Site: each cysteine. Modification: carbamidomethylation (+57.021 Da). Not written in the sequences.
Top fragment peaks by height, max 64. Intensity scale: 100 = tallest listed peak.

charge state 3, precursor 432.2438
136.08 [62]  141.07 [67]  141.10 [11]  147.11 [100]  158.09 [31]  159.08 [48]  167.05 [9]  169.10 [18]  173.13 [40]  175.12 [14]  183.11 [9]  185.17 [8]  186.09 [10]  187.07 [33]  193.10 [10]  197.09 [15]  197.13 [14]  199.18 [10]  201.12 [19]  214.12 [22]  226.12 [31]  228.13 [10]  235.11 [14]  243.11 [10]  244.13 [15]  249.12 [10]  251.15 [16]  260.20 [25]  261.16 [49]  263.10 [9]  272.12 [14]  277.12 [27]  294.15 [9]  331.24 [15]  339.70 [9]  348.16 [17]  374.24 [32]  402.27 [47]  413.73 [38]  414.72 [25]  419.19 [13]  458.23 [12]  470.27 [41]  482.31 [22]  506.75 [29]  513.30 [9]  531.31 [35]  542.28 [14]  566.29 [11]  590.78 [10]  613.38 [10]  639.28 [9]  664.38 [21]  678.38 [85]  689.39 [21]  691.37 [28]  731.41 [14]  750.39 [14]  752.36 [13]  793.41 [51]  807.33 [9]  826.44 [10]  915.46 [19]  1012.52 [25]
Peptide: NQILHDSILNK
Probability correct: 0.99
Intensity explained: 22%
Backbone bonds with an ion: 7 of 10
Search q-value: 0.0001
Neutral mass: 1293.710 Da
Peak assignments:
* 147.11 = y1+
* 261.16 = y2+
* 470.27 = y8++
* 413.73 = y7++
* 374.24 = y3+
* 689.39 = y6+
* 244.13 = y2-NH3+
* 566.29 = b10-NH3++
* 243.11 = b2+
* 826.44 = y7+

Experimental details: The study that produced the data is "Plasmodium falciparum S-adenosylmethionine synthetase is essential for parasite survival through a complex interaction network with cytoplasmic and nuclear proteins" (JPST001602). Sample conditions: organism: Plasmodium falciparum; strain: NF54; extract: streptavidin pull-down of biotinylated proteins; method: nanoLC-MS/MS Orbitrap Exploris 480 DDA positive mode. The peptides come from proteins digested with trypsin. The fragments were produced by HCD.